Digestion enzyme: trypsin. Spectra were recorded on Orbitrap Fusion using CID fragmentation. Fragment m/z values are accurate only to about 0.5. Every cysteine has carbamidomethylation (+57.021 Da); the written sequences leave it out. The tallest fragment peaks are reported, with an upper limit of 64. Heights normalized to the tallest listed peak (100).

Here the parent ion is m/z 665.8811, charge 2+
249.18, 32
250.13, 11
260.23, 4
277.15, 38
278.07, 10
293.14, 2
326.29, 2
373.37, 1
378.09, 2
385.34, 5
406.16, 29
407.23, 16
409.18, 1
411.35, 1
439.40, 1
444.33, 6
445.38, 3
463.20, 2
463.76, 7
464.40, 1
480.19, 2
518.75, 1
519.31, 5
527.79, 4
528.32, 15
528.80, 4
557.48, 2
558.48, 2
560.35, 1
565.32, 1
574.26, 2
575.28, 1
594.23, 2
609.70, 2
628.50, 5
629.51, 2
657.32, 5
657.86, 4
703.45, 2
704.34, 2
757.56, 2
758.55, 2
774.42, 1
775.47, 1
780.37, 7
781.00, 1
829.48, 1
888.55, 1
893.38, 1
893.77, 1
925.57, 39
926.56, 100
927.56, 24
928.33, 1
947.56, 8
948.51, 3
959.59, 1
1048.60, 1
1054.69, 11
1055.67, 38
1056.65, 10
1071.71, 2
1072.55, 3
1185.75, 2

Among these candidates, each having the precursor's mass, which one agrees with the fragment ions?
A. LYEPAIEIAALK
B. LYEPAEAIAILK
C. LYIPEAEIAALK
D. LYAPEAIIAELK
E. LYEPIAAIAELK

LYEPAEAIAILK, labeled B.

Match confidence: 0.99
Fragment assignments:
- 260.23: y(2) +LK
- 444.33: y(4) +AI
- 557.48: y(5) +I
- 628.50: y(6) +A
- 925.57: y(9) +PAE
- 1054.69: y(10) +E
- 527.79: y(10)^2+
- 277.15: b(2) +LY
- 406.16: b(3) +E
- 774.42: b(7)
- 249.18: a(2)
- 378.09: a(3)
- 629.51: y(6) isotope